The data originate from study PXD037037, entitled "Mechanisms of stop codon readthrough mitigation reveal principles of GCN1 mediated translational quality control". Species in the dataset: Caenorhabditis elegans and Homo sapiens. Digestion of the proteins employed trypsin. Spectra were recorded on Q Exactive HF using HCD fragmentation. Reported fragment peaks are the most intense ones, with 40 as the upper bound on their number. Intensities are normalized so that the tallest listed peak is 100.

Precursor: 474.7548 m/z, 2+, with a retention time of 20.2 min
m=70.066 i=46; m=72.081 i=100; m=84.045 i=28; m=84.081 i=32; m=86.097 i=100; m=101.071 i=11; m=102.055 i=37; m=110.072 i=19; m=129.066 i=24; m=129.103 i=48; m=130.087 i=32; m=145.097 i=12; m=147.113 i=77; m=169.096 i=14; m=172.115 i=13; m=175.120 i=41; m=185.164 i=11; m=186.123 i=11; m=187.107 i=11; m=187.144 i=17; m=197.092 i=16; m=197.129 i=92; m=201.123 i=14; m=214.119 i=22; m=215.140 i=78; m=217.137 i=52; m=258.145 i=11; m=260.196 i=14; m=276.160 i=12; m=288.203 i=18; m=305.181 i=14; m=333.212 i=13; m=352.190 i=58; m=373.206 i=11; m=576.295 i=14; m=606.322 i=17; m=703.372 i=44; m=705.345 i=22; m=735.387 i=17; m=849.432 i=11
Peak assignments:
ion	m/z
immonium V	72.081
immonium E-H2O	84.045
immonium K-NH3	84.081
immonium L/I	86.097
immonium E	102.055
y1-H2O	129.103
y1-NH3	130.087
y1	147.113
a2	186.123
b2-NH3	197.092
y2-NH3	201.123
b2	214.119
y3	305.181
y7	735.387
y8	849.432
Peptide matches:
1) VNSTLESAK (almost certain)
Calculated monoisotopic mass: 947.4924 Da
Taxon: Caenorhabditis elegans
Observed mass: 947.495 Da
Residues whose order the peaks leave open: S3-E6, S7-A8